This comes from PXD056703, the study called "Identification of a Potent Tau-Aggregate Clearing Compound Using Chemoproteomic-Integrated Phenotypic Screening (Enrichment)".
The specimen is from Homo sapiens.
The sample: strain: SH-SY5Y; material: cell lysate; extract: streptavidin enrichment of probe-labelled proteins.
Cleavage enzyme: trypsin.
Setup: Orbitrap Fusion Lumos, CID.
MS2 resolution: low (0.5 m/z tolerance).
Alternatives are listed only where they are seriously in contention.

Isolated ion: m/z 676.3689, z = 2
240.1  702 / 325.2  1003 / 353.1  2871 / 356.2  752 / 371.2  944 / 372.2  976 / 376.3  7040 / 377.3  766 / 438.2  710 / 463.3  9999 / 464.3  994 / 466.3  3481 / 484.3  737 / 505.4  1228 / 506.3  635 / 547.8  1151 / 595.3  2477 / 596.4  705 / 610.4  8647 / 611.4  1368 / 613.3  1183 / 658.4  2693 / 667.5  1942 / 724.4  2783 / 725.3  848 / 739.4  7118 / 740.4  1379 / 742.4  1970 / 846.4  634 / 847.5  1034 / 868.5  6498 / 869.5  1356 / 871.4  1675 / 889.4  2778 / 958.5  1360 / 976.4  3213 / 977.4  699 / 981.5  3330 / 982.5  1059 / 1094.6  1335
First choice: EQILEEFSK[+229.1629]
Reliability: 0.99
Mods: a TMT 6/10/11-plex tag on K9 | Molecular formula: C58[13C]4H99N12[15N]O20 | Calculated mass: 1350.7234 Da | Precursor error: -0.1 ppm | Backbone bonds with an ion: 7 of 8 | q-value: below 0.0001 | Measured neutral mass: 1350.723 Da | Residues the ladder does not order: E1-Q2
Fragment matches:
mz,ion
240.1,b2-H2O
353.1,b3-H2O
371.2,b3
376.3,y1
377.3,y1 isotope
463.3,y2
464.3,y2 isotope
466.3,b4-H2O
484.3,b4
547.8,y7 2+
595.3,b5-H2O
610.4,y3
611.4,y3 isotope
613.3,b5
667.5,prec-H2O 2+
724.4,b6-H2O
725.3,b6-H2O isotope
739.4,y4
740.4,y4 isotope
742.4,b6
868.5,y5
869.5,y5 isotope
871.4,b7-H2O
889.4,b7
958.5,b8-H2O
976.4,b8
977.4,b8 isotope
981.5,y6
982.5,y6 isotope
1094.6,y7